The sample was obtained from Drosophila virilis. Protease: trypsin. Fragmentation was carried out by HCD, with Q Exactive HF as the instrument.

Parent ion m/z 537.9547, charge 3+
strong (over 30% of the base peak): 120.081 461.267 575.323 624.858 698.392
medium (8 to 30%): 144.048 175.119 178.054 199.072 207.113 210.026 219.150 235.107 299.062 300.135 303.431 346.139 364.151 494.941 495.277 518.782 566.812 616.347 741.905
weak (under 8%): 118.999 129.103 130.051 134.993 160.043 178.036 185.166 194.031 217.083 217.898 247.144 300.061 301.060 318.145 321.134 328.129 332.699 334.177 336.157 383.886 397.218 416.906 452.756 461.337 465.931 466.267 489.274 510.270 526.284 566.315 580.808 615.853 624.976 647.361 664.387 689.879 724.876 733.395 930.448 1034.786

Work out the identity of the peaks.
175.119 (y1), 664.387 (y5), 332.699 (y5^2), 397.218 (y6^2), 461.267 (y7^2), 518.782 (y8^2), 575.323 (y9^2), 624.858 (y10^2), 416.906 (y10^3), 698.392 (y11^2), 465.931 (y11^3), 741.905 (y12^2), 494.941 (y12^3), 130.051 (b1), 217.083 (b2), 364.151 (b3), 647.361 (y5-NH3), 452.756 (y7-NH3^2), 510.270 (y8-NH3^2), 566.315 (y9-H2O^2), 566.812 (y9-NH3^2), 615.853 (y10-H2O^2), 616.347 (y10-NH3^2), 689.879 (y11-NH3^2), 733.395 (y12-NH3^2), 199.072 (b2-H2O), 346.139 (b3-H2O), 930.448 (b8-H2O), 336.157 (a3), 207.113 (int SF-CO), 219.150 (int FV-CO), 235.107 (int SF), 247.144 (int FV), 334.177 (int SFV), 120.081 (immonium F), 466.267 (y11^3 isotope), 495.277 (y12^3 isotope)

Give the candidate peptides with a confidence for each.
(ac)-SSFVLDKESFVRR (prob. 0.99)